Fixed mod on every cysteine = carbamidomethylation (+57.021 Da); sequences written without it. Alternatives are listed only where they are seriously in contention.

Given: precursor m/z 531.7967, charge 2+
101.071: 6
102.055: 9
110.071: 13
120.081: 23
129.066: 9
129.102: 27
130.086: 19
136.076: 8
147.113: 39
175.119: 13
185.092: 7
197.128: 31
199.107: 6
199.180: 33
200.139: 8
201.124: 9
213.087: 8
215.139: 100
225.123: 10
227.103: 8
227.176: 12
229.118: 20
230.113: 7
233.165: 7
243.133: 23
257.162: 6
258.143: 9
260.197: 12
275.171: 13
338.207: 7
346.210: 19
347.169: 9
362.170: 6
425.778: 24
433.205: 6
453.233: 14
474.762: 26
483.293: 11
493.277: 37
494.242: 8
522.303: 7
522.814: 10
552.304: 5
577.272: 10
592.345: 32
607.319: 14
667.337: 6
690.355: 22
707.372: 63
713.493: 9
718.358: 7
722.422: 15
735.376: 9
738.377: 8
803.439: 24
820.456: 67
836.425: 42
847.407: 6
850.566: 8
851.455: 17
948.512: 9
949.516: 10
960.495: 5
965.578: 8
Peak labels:
147.113 → y(1)+ +K
275.171 → y(2)+ +Q
346.210 → y(3)+ +A
493.277 → y(4)+ +F
592.345 → y(5)+ +V
707.372 → y(6)+ +D
820.456 → y(7)+ +L
243.133 → b(2)+ +EI
129.102 → y(1)-H2O+
130.086 → y(1)-NH3+
257.162 → y(2)-H2O+
258.143 → y(2)-NH3+
225.123 → b(2)-H2O+
338.207 → b(3)-H2O+
453.233 → b(4)-H2O+
552.304 → b(5)-H2O+
102.055 → a(1)+
215.139 → a(2)+
201.124 → internal-LD-CO
229.118 → internal-LD
362.170 → internal-DVF
433.205 → internal-DVFA
101.071 → Q immonium
120.081 → F immonium
Top candidate: EILDVFAQK [99%]
Calculated mass: 1061.5757 Da; Precursor error: +2.9 ppm; Bonds covered: 7 of 8; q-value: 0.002; Neutral mass: 1061.579 Da; Order not fixed by the main ion series: E1-I2
Apparently also in the isolation window: LITQLFGDR, 2+, precursor 531.80. Ions: y(1)+ 175.119, b(2)+ 227.176, y(3)+ 347.169, y(5)+ 607.319, y(6)+ 735.376, y(7)+ 836.425, y(8)+ 949.516

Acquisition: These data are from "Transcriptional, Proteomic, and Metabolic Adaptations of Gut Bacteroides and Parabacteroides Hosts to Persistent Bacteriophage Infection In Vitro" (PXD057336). Pellets and lyophilized supernatants were lysed in SDS/TEAB, reduced with DTT, alkylated with IAA and trypsin-digested on S-Trap columns. 1D nanoLC-MS/MS ran on a 75 cm C18 column with a 140 min gradient on an Orbitrap Exploris 480, top-15 DDA. enzyme=trypsin. Instrument = Orbitrap Exploris 480; fragmentation = HCD.